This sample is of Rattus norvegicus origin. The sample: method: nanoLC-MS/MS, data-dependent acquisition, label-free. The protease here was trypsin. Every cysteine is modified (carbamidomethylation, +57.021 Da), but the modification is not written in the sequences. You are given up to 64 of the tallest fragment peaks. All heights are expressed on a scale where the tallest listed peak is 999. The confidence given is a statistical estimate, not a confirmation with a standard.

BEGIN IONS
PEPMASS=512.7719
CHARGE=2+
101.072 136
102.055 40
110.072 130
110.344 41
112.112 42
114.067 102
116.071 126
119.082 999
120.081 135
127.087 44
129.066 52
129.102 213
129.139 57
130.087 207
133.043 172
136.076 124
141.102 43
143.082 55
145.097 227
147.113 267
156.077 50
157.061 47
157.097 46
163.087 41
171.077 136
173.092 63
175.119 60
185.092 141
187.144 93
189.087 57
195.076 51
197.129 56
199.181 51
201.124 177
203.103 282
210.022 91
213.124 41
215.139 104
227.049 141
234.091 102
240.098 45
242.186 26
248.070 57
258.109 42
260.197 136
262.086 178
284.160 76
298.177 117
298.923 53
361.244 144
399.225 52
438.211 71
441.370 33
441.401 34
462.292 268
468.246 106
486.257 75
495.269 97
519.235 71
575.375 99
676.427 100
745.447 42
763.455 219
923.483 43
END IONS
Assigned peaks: y4 462.292, y1 147.113, y7 763.455, y1-18 129.102, y1-17 130.087, b2 262.086, immonium C(cam) 133.043, y3 361.244, y2 260.197, a2 234.091, y6 676.427, y5 575.375, y8 923.483, y7-18 745.447, y2-18 242.186
Rank 1: TCSTITTLK 99%
Mods: only the fixed ones
Elemental formula: C42H77N11O16S
Protein match: LY6/PLAUR domain containing 8 like 2 (Lypd8l2, D3ZFP5)
Location: 136-144
Observed mass: 1023.529 Da
Residues the ladder does not order: none